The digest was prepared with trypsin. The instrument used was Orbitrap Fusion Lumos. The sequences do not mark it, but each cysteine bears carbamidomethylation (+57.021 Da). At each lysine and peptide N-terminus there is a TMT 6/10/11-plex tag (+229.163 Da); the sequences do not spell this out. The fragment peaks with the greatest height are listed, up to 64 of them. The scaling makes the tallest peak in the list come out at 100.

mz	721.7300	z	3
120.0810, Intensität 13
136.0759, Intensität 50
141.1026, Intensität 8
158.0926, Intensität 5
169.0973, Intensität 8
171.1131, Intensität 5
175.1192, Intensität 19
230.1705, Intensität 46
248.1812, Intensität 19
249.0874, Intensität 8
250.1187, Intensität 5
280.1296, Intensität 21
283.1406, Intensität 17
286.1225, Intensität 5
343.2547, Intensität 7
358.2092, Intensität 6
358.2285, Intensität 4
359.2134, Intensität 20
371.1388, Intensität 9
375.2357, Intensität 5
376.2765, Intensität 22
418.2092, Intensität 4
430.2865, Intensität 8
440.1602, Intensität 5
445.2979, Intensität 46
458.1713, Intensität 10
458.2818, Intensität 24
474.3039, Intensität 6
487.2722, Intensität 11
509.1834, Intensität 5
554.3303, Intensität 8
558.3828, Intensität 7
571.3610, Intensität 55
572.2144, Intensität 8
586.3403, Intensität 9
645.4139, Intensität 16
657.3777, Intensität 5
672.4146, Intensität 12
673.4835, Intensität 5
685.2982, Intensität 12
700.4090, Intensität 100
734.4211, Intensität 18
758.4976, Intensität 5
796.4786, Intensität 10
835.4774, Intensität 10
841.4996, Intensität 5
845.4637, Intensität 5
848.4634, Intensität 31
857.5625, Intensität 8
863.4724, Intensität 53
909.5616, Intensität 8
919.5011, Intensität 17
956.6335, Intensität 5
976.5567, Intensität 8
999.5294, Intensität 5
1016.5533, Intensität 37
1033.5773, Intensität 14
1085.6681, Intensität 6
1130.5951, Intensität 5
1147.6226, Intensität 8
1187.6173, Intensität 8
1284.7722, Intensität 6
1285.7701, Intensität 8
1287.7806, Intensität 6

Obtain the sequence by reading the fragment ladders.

Precursor m/z = 721.7300, charge = 3+, neutral mass = 2162.168 Da.

Starting from water plus a proton (19.018), the y series reads from the C-terminus:
y1 175.1192: +156.1014 = R
y3 375.2357: +200.1165 = maybe L/I + S, or T + V; order not shown
y4 474.3039: +99.0682 = V
y6 734.4211: +260.1172 = maybe L/I + M(+15.99), or P + Y; order not shown
y7 848.4634: +114.0423 = N
y8 919.5011: +71.0377 = A
y9 1016.5533: +97.0522 = P
y10 1130.5951: +114.0418 = N
y11 1187.6173: +57.0222 = G
What remains between the final y ion and the whole peptide (MH+)? 975.56 = residues not identified by this step

We read the b series from the N-terminus, starting from a proton (1.007):
b1 359.2134: +358.2061 = E with the terminal +229.16
b2 458.2818: +99.0684 = V
b3 571.3610: +113.0792 = L/I
b4 700.4090: +129.0480 = E
b5 863.4724: +163.0634 = Y
b6 976.5567: +113.0843 = L/I
b7 1033.5773: +57.0206 = G
b8 1147.6226: +114.0453 = N

Reading, N- to C-terminus: EVLEYLGNPAN[gap 260.1172]V[gap 200.1165]R (unresolved stretches are given as masses). L is written for L/I.

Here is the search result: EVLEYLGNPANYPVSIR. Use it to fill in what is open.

260.1172: YP, 260.116 by calculation
200.1165: SI, 200.116 by calculation
Its calculated mass is 2162.157 Da, and the precursor gives 2162.168.

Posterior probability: 99%
Identified fragments: {"175.1192": "y1+", "375.2357": "y3+", "474.3039": "y4+", "734.4211": "y6+", "848.4634": "y7+", "919.5011": "y8+", "1016.5533": "y9+", "1130.5951": "y10+", "1187.6173": "y11+", "359.2134": "b1+", "458.2818": "b2+", "571.3610": "b3+", "700.4090": "b4+", "863.4724": "b5+", "976.5567": "b6+", "1033.5773": "b7+", "1147.6226": "b8+", "158.0926": "y1-NH3+", "358.2092": "y3-NH3+", "554.3303": "y5-NH3+", "999.5294": "y9-NH3+", "845.4637": "b5-H2O+", "430.2865": "a2+", "672.4146": "a4+", "835.4774": "a5+", "141.1026": "internal PA-CO", "169.0973": "internal PA", "171.1131": "internal LG", "283.1406": "internal NPA", "136.0759": "Imm-Y", "230.1705": "intact tag"}